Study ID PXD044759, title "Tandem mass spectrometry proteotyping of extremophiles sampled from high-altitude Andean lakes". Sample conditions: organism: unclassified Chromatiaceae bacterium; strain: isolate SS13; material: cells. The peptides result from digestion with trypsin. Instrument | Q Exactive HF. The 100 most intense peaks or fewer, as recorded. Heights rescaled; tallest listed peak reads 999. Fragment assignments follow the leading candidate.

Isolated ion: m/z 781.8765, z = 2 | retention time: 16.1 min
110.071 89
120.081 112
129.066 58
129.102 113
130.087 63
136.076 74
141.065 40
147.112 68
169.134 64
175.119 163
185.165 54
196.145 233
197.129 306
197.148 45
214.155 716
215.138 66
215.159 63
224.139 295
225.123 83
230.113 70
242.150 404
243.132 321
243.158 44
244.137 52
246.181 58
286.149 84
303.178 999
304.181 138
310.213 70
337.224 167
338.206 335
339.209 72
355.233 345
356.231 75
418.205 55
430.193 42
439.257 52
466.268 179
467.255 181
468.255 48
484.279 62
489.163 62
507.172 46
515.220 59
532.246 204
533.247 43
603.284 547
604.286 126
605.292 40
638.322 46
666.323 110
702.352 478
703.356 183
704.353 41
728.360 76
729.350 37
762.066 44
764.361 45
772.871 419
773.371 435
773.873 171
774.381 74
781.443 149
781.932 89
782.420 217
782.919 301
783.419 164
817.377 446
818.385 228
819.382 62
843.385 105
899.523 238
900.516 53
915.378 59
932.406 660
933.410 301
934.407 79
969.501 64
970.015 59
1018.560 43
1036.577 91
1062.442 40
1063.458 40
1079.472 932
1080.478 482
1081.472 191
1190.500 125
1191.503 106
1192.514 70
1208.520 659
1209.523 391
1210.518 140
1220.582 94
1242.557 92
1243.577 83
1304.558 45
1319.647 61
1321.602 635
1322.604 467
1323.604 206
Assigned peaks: 120.081 imm(F), 175.119 y1+, 214.155 a2+, 215.138 int. LE-CO, 215.159 a2+ 13C, 224.139 b2-H2O+, 225.123 b2-NH3+, 242.150 b2+, 243.132 int. LE, 244.137 int. LE 13C, 286.149 y2-NH3+, 303.178 y2+, 304.181 y2+ 13C, 337.224 b3-H2O+, 338.206 b3-NH3+, 339.209 b3-NH3+ 13C, 355.233 b3+, 418.205 y3+, 466.268 b4-H2O+, 467.255 b4-NH3+, 468.255 b4-NH3+ 13C, 484.279 b4+, 507.172 int. EFDD, 515.220 y4-NH3+, 532.246 y4+, 533.247 y4+ 13C, 603.284 y5+, 604.286 y5+ 13C, 605.292 y5+ 13C2, 702.352 y6+, 703.356 y6+ 13C, 728.360 b6-H2O+, 729.350 b6-NH3+, 772.871 parent-H2O++, 773.371 parent-NH3++, 773.873 parent-NH3++ 13C, 774.381 parent-NH3++ 13C2, 817.377 y7+, 818.385 y7+ 13C, 819.382 y7+ 13C2, 843.385 b7-H2O+, 915.378 y8-NH3+, 932.406 y8+, 933.410 y8+ 13C, 934.407 y8+ 13C2, 1062.442 y9-NH3+, 1079.472 y9+, 1080.478 y9+ 13C, 1081.472 y9+ 13C2, 1190.500 y10-H2O+, 1191.503 y10-H2O+ 13C, 1192.514 y10-H2O+ 13C2, 1208.520 y10+, 1209.523 y10+ 13C, 1210.518 y10+ 13C2, 1242.557 b11-H2O+, 1304.558 y11-NH3+, 1321.602 y11+, 1322.604 y11+ 13C, 1323.604 y11+ 13C2
Peptide matches:
* QLLEFDDVANDQR (0.99)
PTMs: none
Formula: C66H103N19O25
Monoisotopic mass: 1561.7372 Da
Error: +0.8 ppm
Backbone bonds with an ion: 11 of 12
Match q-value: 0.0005
Neutral mass: 1561.738 Da